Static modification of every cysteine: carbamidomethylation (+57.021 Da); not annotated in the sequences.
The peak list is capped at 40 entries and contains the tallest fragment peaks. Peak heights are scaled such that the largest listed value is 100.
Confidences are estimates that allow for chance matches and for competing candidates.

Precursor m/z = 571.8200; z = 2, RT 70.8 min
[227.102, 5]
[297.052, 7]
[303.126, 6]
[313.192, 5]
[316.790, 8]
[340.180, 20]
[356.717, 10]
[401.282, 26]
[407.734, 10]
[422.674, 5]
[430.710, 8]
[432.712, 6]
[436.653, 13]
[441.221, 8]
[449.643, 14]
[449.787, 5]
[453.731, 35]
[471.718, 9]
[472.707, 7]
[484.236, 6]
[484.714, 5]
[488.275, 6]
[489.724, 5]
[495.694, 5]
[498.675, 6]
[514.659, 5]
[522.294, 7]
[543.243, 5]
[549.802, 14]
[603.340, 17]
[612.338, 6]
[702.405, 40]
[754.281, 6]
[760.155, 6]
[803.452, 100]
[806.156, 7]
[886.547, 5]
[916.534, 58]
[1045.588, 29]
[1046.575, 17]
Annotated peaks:
| m/z | ion |
|---|---|
| 401.282 | y3 |
| 603.340 | y5 |
| 702.405 | y6 |
| 803.452 | y7 |
| 916.534 | y8 |
| 227.102 | b2 |
| 340.180 | b3 |
ID: PEITVSDILR, firm
Modified residues: none
Formula: C50H87N13O17
Theoretical neutral mass: 1141.6343 Da
Backbone bonds with an ion: 5 of 9
Cleavage: one end was not made by the enzyme

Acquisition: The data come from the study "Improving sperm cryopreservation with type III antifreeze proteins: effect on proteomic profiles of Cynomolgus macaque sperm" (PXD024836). The sample: organism: Macaca fascicularis; material: sperm. The digestion used trypsin. These spectra were measured on timsTOF Pro.